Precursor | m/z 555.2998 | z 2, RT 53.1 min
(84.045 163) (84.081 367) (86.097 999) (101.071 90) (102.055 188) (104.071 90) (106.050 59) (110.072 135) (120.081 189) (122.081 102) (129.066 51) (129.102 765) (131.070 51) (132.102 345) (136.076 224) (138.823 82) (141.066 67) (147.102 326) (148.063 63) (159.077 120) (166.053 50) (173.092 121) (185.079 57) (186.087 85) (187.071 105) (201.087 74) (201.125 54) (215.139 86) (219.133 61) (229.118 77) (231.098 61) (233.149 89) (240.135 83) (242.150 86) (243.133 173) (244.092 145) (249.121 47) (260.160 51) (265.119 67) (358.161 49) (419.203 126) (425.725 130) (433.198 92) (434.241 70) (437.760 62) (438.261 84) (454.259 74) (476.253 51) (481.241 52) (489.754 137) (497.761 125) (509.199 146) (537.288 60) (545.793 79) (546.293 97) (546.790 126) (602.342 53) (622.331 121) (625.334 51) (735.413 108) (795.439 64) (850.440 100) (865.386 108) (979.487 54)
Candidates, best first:
1. GEKGLHIDQL (confident)
Modifications: none | Calculated mass: 1108.5877 Da | Mass error: -2.4 ppm | Intensity explained: 47% | Protein's organism: Homo sapiens
Ion assignments:
132.102	y1
260.160	y2
625.334	y5
795.439	y7
187.071	b2
622.331	b6
735.413	b7
850.440	b8
425.725	b8(2+)
489.754	b9(2+)
242.150	y2-18
243.133	y2-17
358.161	y3-17
481.241	b9-17(2+)
159.077	a2
546.293	precursor-18(2+)
546.790	precursor-17(2+)
84.045	imm. E-18
84.081	imm. K-17
86.097	imm. L/I
101.071	imm. Q
102.055	imm. E
110.072	imm. H

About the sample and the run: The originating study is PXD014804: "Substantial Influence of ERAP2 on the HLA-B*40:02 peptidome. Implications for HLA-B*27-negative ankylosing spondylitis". Organism: Homo sapiens. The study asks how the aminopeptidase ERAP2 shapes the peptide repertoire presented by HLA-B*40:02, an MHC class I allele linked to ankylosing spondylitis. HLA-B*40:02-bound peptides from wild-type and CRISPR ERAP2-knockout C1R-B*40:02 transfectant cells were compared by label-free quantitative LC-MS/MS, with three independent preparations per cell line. Conditions of this sample: strain: HMy2.C1R transfected with HLA-B*40:02; material: B lymphoblastoid cells; extract: HLA class I-bound peptides (W6/32 immunoaffinity, acid elution). Take into account that no protease digestion was applied to these peptides. Fragment spectra were generated by HCD and measured on Q Exactive.